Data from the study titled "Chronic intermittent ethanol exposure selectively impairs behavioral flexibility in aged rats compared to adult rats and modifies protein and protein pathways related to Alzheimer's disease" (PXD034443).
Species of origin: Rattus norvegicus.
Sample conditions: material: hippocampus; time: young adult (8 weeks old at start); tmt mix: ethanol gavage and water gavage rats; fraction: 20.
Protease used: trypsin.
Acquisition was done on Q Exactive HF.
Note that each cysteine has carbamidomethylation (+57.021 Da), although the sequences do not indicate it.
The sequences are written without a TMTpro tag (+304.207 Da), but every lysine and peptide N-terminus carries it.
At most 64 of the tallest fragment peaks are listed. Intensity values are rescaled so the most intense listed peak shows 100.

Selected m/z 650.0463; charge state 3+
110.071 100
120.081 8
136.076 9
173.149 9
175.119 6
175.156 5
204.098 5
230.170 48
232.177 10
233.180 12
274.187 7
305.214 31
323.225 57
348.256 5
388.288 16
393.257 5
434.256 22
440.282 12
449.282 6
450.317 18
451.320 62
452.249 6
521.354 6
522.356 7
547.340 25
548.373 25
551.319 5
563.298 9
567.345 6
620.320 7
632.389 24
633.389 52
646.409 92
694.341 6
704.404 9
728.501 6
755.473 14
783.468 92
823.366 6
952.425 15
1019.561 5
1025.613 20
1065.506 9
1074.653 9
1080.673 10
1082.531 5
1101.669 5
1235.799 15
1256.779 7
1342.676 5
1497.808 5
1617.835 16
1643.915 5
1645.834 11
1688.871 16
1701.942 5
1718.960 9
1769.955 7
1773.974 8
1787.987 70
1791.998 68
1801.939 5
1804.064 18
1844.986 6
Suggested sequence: EEMEELKK
Match confidence: high
Formula: C67[13C]21H149N13[15N]6O26S; Backbone bonds with an ion: 6 of 7; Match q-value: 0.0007; Observed mass: 1947.117 Da; Order taken from the database: none
Ions assigned:
305.214: whole tag
434.256: b1+
451.320: y1+
563.298: b2+
694.341: b3+
952.425: b5+
1065.506: b6+
1497.808: b7+